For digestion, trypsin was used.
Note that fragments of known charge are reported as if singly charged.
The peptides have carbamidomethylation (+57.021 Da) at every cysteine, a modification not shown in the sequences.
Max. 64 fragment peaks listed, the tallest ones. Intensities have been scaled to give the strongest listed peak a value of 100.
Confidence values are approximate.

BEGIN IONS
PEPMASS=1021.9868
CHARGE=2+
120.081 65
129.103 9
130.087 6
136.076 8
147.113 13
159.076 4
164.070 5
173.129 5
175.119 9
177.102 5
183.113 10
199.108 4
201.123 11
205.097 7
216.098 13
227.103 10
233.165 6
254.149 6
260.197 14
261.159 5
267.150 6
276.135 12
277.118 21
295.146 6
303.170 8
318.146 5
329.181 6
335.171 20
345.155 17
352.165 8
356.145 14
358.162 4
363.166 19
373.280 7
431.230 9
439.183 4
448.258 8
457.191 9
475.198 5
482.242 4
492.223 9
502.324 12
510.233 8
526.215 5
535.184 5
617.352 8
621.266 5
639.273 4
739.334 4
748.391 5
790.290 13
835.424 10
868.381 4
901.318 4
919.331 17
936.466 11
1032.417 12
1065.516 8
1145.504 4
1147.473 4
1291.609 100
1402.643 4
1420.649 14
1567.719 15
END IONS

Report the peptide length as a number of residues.
Residue count: 18.

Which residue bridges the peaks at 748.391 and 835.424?
The two peaks differ by 87.033; this matches serine (S), residue mass 87.032.

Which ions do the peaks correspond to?
147.113,y_1
260.197,y_2
373.280,y_3
502.324,y_4
617.352,y_5
748.391,y_6
835.424,y_7
936.466,y_8
1065.516,y_9
1291.609,y_11
1420.649,y_12
1567.719,y_13
201.123,b_2
329.181,b_4
129.103,y_1-H2O
130.087,y_1-NH3
1402.643,y_12-H2O
183.113,b_2-H2O
254.149,b_3-H2O
173.129,a_2
159.076,int SA
177.102,int GF-CO
199.108,int EP-CO
205.097,int GF
216.098,int SAG
227.103,int EP
267.150,int FF-CO
276.135,int AGF
277.118,int FE
295.146,int FF
352.165,int GFF
356.145,int EPE
358.162,int DEI
363.166,int SAGF
457.191,int PEET
120.081,F immonium

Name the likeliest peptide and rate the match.
ISAGFFEPEETSMDEILK (99%)

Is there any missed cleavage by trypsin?
It has none.

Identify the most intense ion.
Peak at m/z 1291.609, assigned y_11: the last 11 residues (PEETSMDEILK), charge 1+.

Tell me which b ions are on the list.
b2 and b4.